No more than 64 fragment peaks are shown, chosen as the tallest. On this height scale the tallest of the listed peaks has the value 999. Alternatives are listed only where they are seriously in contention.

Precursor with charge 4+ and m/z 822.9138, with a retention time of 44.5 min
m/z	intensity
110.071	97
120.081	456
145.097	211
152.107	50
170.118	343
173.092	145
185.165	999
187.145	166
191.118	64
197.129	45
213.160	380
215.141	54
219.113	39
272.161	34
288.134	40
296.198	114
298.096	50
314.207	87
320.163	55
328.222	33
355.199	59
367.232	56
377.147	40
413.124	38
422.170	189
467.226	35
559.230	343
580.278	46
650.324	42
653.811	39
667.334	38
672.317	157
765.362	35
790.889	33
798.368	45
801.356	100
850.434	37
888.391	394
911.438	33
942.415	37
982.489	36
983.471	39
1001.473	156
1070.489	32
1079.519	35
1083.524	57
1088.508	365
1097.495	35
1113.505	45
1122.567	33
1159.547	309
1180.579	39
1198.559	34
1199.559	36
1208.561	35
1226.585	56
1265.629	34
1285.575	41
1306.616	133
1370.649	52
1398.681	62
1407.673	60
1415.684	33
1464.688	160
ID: VITAFNDGLNHLDSLK(hib)GTFASLSELHC(cam)DK
ID confidence: probable, 85%
Alternative assignments: other (outside chance, 15%)
Modifications: hydroxyisobutyrylation on K16 and carbamidomethylation on C27; Calculated mass: 3287.6132 Da; Precursor mass error: +3.9 ppm; Matched intensity: 81%; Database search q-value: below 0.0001; Measured neutral mass: 3287.626 Da
Annotation: 110.07: imm H, 120.08: imm F, 145.10: int TA-CO, 173.09: int TA, 185.17: a2, 187.15: int IT-CO, 191.12: int AF-CO, 197.13: int IT-H2O, 213.16: b2, 215.14: int IT, 219.11: int AF, 272.16: int K(hib)G, 296.20: b3-H2O, 298.10: int HC(cam), 314.21: b3, 320.16: int TAF, 328.22: int LK(hib), 367.23: b4-H2O, 377.15: int FND, 413.12: int HC(cam)D, 422.17: y3, 467.23: int SELH, 559.23: y4, 580.28: y10++, 653.81: y11++, 672.32: y5, 801.36: y6, 888.39: y7, 983.47: y8-H2O, 1001.47: y8, 1070.49: y9-H2O, 1088.51: y9, 1122.57: y19++, 1159.55: y10, 1306.62: y11, 1370.65: y24-NH3++, 1407.67: y12, 1464.69: y13

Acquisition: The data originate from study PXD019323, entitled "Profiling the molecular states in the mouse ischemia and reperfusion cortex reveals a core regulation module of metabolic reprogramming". Sample: Mus musculus. Enzyme used for proteolysis: trypsin. MS instrument: Q Exactive Plus | fragmentation: HCD.